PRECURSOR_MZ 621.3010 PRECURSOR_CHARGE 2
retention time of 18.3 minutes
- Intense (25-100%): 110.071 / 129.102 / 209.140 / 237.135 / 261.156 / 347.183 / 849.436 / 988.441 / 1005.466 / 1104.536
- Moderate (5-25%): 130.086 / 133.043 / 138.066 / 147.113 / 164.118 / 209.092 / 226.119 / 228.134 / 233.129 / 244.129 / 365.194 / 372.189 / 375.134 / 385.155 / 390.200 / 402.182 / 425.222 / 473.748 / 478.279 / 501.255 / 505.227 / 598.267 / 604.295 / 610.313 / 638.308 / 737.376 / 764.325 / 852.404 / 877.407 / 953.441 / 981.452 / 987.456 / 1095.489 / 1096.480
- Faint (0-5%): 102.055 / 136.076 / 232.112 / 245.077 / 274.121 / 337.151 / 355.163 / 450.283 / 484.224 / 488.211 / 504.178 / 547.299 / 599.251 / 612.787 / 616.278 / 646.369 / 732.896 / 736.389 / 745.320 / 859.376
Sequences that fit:
* HVQLC(cam)VDENK, 0.99
Elemental formula: C51H84N16O18S; Error: +0.3 ppm; Backbone bonds with an ion: 9 of 9; Observed mass: 1240.587 Da; Residues whose order the peaks leave open: none
Explained peaks:
| m/z | ion |
|---|---|
| 102.06 | immonium E |
| 110.07 | immonium H |
| 129.10 | y(1)-H2O |
| 130.09 | y(1)-NH3 |
| 133.04 | immonium C(cam) |
| 147.11 | y(1) |
| 209.14 | a(2) |
| 228.13 | int VQ |
| 237.14 | b(2) |
| 244.13 | y(2)-NH3 |
| 245.08 | int DE |
| 261.16 | y(2) |
| 274.12 | int LC(cam) |
| 347.18 | b(3)-H2O |
| 365.19 | b(3) |
| 372.19 | y(3)-H2O |
| 375.13 | int C(cam)VD |
| 390.20 | y(3) |
| 402.18 | int QLC(cam) |
| 450.28 | a(4) |
| 478.28 | b(4) |
| 504.18 | int C(cam)VDE |
| 505.23 | y(4) |
| 604.30 | y(5) |
| 610.31 | a(5) |
| 612.79 | prec-NH3(2+) |
| 638.31 | b(5) |
| 737.38 | b(6) |
| 764.33 | y(6) |
| 852.40 | b(7) |
| 877.41 | y(7) |
| 981.45 | b(8) |
| 987.46 | y(8)-H2O |
| 988.44 | y(8)-NH3 |
| 1005.47 | y(8) |
| 1095.49 | b(9) |
| 1104.54 | y(9) |

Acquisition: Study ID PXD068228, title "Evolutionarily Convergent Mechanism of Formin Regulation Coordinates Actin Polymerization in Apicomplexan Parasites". The sample under study is from Toxoplasma gondii ME49. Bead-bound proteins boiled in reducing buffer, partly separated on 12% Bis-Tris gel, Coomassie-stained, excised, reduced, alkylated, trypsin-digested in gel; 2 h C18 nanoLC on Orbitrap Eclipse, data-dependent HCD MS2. The protease used was trypsin. The data come from Orbitrap Eclipse.